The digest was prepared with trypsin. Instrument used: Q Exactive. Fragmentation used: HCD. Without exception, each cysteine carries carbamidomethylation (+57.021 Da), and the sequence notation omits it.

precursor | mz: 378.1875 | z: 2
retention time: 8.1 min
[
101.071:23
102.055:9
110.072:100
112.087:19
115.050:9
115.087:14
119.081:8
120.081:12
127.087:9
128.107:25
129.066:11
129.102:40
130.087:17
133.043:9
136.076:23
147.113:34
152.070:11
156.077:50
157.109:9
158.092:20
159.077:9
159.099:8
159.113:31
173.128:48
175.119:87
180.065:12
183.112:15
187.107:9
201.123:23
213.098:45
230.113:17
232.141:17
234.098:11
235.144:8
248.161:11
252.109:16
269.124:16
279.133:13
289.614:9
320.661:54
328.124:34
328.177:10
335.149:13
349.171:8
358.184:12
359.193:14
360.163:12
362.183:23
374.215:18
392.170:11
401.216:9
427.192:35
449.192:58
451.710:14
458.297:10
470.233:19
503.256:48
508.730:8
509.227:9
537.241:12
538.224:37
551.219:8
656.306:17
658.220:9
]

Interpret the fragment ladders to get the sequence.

The precursor, m/z 378.1875 with charge state 2+, has neutral mass 754.360 Da.

Start at 19.018 (water plus a proton) and follow the y series from the C-terminus:
y1 156.077: +137.059 = H
y2 213.098: +57.021 = G
y3 328.124: +115.026 = D
y4 427.192: +99.068 = V
y6 656.306: +229.114 = perhaps Q + T (order unknown)
Beyond the last y ion, up to the whole peptide (MH+): 99.06 = V

Together the steps give V[229.114]VDGH, with each open stretch written as its mass.

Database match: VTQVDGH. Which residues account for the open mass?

TQ weighs 229.106, for the gap of 229.114.
Whole peptide: calculated 754.361 Da, measured 754.360.

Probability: 99%
Explained peaks: 101.071: immonium Q; 110.072: immonium H; 156.077: y1; 173.128: a2; 183.112: b2-H2O; 201.123: b2; 213.098: y2; 269.124: y5-H2O 2+; 328.124: y3; 427.192: y4; 537.241: y5-H2O; 538.224: y5-NH3; 656.306: y6